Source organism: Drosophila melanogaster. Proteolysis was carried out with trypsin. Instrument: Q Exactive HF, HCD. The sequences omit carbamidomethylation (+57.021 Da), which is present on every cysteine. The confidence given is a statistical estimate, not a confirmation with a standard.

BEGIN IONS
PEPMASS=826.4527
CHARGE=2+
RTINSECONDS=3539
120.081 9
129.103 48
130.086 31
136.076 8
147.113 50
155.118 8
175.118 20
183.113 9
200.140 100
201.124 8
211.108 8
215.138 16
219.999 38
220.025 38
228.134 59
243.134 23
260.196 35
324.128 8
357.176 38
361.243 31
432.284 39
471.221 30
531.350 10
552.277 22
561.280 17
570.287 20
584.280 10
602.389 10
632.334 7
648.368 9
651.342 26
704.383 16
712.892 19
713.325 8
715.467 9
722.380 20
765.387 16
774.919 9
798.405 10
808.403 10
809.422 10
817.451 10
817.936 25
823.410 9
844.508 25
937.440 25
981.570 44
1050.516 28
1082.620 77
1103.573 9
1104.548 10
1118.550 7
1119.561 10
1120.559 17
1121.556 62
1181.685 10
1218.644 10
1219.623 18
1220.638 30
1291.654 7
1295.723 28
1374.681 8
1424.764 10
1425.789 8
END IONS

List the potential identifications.
NLENVTHELAVATLK
Chance of being right: 99%
Next best: none

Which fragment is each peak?
147.113 [y1], 260.196 [y2], 361.243 [y3], 432.284 [y4], 531.350 [y5], 602.389 [y6], 715.467 [y7], 844.508 [y8], 981.570 [y9], 1082.620 [y10], 1181.685 [y11], 1295.723 [y12], 648.368 [y12^2+], 1424.764 [y13], 712.892 [y13^2+], 228.134 [b2], 357.176 [b3], 471.221 [b4], 570.287 [b5], 808.403 [b7], 937.440 [b8], 1050.516 [b9], 1121.556 [b10], 561.280 [b10^2+], 1220.638 [b11], 1291.654 [b12], 129.103 [y1-H2O], 130.086 [y1-NH3], 704.383 [y13-NH3^2+], 211.108 [b2-NH3], 552.277 [b5-H2O], 1104.548 [b10-NH3], 1374.681 [b13-H2O], 200.140 [a2], 817.451 [precursor-H2O^2+], 817.936 [precursor-NH3^2+], 183.113 [VT-H2O internal], 201.124 [VT internal], 215.138 [TL internal], 243.134 [LE internal]

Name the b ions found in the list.
b2, b3, b4, b5, b7, b8, b9, b10, b11 and b12.